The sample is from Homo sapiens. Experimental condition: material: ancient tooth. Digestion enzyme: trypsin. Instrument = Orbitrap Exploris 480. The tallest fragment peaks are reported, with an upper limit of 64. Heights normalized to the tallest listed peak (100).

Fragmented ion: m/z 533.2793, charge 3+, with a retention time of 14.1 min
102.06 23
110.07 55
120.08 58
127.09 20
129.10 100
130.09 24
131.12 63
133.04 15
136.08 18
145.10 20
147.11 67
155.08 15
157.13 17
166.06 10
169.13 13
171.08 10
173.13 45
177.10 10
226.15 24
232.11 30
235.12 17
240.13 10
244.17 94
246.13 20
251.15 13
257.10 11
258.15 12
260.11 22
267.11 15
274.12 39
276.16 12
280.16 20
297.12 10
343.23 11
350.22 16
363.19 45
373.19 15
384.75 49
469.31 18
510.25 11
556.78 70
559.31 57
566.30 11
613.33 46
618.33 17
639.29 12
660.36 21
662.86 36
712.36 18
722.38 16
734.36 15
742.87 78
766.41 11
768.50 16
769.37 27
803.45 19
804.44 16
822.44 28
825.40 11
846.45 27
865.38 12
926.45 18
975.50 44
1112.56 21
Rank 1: LC(+57.02)VLHEK(+58.01)TPVSEK, probability 75%
Ions assigned:
102.06	imm. E
110.07	imm. H
129.10	y1-18
130.09	y1-17
133.04	imm. C(cam)
147.11	y1
232.11	internal C(+57.02)V-28
246.13	a2
251.15	internal LH
258.15	y2-18
260.11	internal C(+57.02)V
267.11	internal HE
274.12	b2
276.16	y2
280.16	y5^2
350.22	internal VLH
363.19	y3
373.19	b3
510.25	internal C(+57.02)VLH
556.78	y9^2
559.31	y5
566.30	internal LHEK(+58.01)
613.33	y10^2
618.33	b10^2
660.36	y6
662.86	y11^2
734.36	b6-18
742.87	y12^2
846.45	y7
975.50	y8
1112.56	y9